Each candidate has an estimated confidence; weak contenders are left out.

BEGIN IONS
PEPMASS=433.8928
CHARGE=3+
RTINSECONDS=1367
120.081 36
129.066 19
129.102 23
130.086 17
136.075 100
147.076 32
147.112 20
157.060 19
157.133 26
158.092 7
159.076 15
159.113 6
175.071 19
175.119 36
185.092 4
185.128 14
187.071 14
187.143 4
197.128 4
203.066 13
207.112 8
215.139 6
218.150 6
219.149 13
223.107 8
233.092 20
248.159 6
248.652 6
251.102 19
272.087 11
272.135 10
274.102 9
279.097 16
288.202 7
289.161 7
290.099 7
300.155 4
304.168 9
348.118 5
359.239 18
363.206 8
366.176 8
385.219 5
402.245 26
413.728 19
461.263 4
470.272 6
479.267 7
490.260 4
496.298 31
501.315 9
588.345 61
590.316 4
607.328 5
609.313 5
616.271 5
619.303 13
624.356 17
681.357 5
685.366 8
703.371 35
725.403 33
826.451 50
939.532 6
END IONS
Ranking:
1) SSDALTTQHALR 99%
Molecular formula: C53H90N18O20
Calculated mass: 1298.6579 Da
Precursor mass error: -1.0 ppm
Neutral mass: 1298.657 Da
Residues whose order the peaks leave open: none
Fragment assignments: 147.076 (a2), 157.060 (b2-H2O), 158.092 (y1-NH3), 175.071 (b2), 175.119 (y1), 248.652 (y4²⁺), 272.087 (b3-H2O), 274.102 (SDA internal), 288.202 (y2), 290.099 (b3), 300.155 (DAL internal), 304.168 (y5-NH3²⁺), 359.239 (y3), 363.206 (y6²⁺), 413.728 (y7²⁺), 461.263 (y8-H2O²⁺), 470.272 (y8²⁺), 479.267 (y4-NH3), 496.298 (y4), 607.328 (y5-NH3), 624.356 (y5), 725.403 (y6), 826.451 (y7), 939.532 (y8)

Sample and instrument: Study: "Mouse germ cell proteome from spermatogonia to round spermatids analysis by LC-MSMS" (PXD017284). Species: Mus musculus. Proteins were digested with trypsin. Acquisition: HCD on Q Exactive HF.